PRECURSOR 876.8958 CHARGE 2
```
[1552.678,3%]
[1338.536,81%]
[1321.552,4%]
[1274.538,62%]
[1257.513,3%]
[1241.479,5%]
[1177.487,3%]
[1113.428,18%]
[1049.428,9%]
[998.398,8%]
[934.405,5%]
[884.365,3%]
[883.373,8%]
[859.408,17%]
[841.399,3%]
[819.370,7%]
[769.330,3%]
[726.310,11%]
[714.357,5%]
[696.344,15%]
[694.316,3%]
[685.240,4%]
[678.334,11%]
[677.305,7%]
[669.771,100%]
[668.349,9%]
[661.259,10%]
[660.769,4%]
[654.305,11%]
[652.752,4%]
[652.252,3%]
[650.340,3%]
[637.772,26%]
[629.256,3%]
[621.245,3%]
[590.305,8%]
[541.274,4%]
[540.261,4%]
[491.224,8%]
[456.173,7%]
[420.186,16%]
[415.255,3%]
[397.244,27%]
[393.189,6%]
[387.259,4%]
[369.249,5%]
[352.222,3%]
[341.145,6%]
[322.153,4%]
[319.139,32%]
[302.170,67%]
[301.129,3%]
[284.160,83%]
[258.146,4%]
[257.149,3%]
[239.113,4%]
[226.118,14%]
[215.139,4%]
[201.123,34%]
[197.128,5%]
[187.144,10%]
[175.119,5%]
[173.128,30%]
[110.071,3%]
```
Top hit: SITLPQDDNDNFAM[Oxidation]R - 0.99
Modifications: oxidation on M14
Calculated monoisotopic mass: 1751.7785 Da
Precursor mass error: -0.8 ppm
Share of listed intensity explained: 80%
Bonds covered: 13 of 14
Protein match: FAD-dependent oxidoreductase domain-containing protein 2 (FOXRED2, Q8IWF2)
Location: 315-329
Organism: Homo sapiens
Measured neutral mass: 1751.777 Da
Annotation:
y1	175.119
y2	322.153
y3	393.189
y4	540.261
y5	654.305
y6	769.330
y7	883.373
y8	998.398
y9	1113.428
y10	1241.479
y10^2	621.245
y11	1338.536
y11^2	669.771
y12^2	726.310
y13	1552.678
b2	201.123
b3	302.170
b4	415.255
y5-CH4SO	590.305
y7-CH4SO	819.370
y8-CH4SO	934.405
y9-CH4SO	1049.428
y10-CH4SO	1177.487
y11-CH4SO	1274.538
y11-CH4SO^2	637.772
y11-H2O^2	660.769
y11-NH3^2	661.259
y12-CH4SO^2	694.316
b3-H2O	284.160
b4-H2O	397.244
a2	173.128
a4	387.259
int(IT-CO)	187.144
int(IT-H2O)	197.128
int(IT)	215.139
int(PQ)	226.118
int(PQD)	341.145
int(PQDD)	456.173
int(PQDDND)	685.240

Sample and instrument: In terms of species, the sample is from Homo sapiens. Fragmentation method: HCD.